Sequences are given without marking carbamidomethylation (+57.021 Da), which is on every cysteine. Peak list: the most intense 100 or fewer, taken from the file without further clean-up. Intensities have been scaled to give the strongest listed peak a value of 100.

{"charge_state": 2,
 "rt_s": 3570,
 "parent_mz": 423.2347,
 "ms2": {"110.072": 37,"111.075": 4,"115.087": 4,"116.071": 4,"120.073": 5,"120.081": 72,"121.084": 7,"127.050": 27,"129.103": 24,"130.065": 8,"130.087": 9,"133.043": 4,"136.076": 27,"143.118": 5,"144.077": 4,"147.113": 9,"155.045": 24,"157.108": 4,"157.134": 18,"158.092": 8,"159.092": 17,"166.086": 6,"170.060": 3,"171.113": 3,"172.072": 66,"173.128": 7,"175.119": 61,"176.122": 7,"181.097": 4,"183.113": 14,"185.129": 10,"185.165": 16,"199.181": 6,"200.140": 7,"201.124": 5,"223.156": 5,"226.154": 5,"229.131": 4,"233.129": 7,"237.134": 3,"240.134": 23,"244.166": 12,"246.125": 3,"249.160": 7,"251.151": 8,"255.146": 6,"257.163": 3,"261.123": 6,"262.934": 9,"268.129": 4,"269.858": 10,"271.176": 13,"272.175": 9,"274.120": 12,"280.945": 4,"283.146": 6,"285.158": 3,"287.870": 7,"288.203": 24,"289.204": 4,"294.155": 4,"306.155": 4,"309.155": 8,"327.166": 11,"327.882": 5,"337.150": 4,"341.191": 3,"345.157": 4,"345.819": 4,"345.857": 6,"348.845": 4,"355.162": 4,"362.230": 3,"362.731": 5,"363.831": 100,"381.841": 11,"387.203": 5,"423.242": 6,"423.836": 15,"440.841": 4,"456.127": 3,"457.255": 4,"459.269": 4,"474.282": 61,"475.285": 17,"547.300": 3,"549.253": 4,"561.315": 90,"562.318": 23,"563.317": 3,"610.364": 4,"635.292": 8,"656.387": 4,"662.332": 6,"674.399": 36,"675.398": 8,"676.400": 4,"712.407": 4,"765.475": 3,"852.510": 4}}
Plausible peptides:
* GNLSWLR, probability 99%
Modifications: none
Theoretical neutral mass: 844.4555 Da
Precursor mass error: -0.8 ppm
Explained intensity: 41%
Cleavages seen: 5 of 6
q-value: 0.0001
Source protein: Osteoclast-stimulating factor 1 (OSTF1, Q92882)
Order not shown by the fragments: G1-N2
Fragment annotation:
a2: 144.077
b2-17: 155.045
y1-18: 157.108
y1-17: 158.092
W immonium: 159.092
b2: 172.072
y1: 175.119
y1 isotope: 176.122
a3: 257.163
b3-17: 268.129
y2-17: 271.176
b3: 285.158
y2: 288.203
y2 isotope: 289.204
b4-17: 355.162
internal LSW: 387.203
y3-17: 457.255
y3: 474.282
y3 isotope: 475.285
y4: 561.315
y4 isotope: 562.318
y4 2nd isotope: 563.317
y5-18: 656.387
y5: 674.399
y5 isotope: 675.398
y5 2nd isotope: 676.400

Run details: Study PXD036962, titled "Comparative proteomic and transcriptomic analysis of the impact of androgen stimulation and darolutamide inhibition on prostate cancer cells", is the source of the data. Organism(s): Homo sapiens. Experimental condition: strain: VCaP; material: prostate cancer cell line. The digesting enzyme was trypsin. Fragmentation: HCD; instrument: Q Exactive Plus.